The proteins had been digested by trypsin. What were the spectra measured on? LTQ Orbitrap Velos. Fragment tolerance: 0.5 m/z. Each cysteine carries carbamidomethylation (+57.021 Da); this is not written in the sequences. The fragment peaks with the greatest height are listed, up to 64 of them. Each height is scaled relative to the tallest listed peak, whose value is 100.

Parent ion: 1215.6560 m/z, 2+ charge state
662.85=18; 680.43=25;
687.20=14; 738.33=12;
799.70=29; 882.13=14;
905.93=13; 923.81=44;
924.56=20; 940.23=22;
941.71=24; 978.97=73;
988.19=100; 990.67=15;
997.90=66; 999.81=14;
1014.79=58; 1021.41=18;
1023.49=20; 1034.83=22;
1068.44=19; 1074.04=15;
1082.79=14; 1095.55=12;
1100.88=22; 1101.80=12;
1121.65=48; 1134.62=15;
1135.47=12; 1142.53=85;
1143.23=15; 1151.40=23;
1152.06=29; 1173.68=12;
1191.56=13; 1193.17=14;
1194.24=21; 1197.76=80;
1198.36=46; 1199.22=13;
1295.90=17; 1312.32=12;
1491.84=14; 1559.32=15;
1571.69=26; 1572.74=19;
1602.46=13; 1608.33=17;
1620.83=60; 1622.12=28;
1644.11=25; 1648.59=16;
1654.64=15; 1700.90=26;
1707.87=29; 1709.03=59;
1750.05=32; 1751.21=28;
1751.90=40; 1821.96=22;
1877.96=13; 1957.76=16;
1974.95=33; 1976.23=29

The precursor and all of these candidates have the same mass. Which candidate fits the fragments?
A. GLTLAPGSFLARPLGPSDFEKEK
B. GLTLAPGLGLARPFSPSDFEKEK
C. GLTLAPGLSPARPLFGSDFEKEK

GLTLAPGLSPARPLFGSDFEKEK, labeled C. Matched fragment ions of the b and y series: 8 for A, 9 for B and 14 for C.

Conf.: 0.98
Explained peaks: 680.43 y5+; 1620.83 y14+; 1707.87 y15+; 1877.96 y17+; 1974.95 y18+; 988.19 y18++; 1023.49 y19++; 1134.62 b12+; 1491.84 b15+; 1142.53 b22++; 1068.44 y9-H2O+; 1135.47 b12+ iso1